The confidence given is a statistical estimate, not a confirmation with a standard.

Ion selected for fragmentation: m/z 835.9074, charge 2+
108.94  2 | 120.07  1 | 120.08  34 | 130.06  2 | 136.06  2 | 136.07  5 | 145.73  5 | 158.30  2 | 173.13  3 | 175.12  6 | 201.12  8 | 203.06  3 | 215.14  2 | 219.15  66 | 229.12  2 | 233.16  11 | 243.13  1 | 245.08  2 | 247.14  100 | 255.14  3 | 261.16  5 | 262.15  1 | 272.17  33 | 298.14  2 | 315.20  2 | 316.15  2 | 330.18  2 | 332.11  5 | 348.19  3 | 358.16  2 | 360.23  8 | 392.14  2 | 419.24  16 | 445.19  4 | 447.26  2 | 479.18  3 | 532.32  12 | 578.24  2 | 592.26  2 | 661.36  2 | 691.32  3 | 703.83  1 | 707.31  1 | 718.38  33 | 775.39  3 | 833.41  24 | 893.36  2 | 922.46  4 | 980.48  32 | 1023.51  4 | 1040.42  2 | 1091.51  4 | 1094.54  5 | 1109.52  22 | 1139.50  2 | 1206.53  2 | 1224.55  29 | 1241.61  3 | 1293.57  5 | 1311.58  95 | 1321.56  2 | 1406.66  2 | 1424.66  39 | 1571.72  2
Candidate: VFISDEFDGELFPR
Match confidence: 0.99
Modified residues: none; Error: +0.9 ppm; Intensity explained: 91%; Cleavages seen: 13 of 13; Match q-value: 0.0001; Order taken from the database: none
Peak assignments:
* 247.14 = b2
* 1311.58 = y11
* 219.15 = a2
* 1424.66 = y12
* 120.08 = F immonium
* 718.38 = y6
* 272.17 = y2
* 980.48 = y8
* 1224.55 = y10
* 833.41 = y7
* 1109.52 = y9
* 419.24 = y3
* 532.32 = y4
* 233.16 = internal FI-28
* 360.23 = b3
* 201.12 = internal IS
* 175.12 = y1
* 261.16 = internal FI
* 332.11 = internal SDE
* 1293.57 = y11-18
* 1091.51 = y9-18
* 445.19 = internal ISDE
* 173.13 = internal IS-28
* 348.19 = internal FIS
* 255.14 = y2-17
* 479.18 = internal SDEF
* 203.06 = internal SD
* 1571.72 = y13
* 316.15 = internal ISD
* 447.26 = b4
* 245.08 = internal DE
* 661.36 = y5
* 298.14 = internal ISD-18
* 1406.66 = y12-18
* 1206.53 = y10-18
* 392.14 = internal DEF
* 215.14 = internal EL-28
* 330.18 = internal FIS-18
* 243.13 = internal EL
* 703.83 = y12-18^2+

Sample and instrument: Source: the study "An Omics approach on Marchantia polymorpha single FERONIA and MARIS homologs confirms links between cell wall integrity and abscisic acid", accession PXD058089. Sample from Marchantia polymorpha. The sample: run type: fraction series; material: thallus with rhizoids; pooled conditions: Tak-1, Tak-2, Mpfer-1, Mpmri-1; extract: strong cation exchange fractionation; fraction: SCX fraction 7. The enzyme used for digestion was trypsin. The mass spectrometer used was Q Exactive Plus, with HCD as the fragmentation method.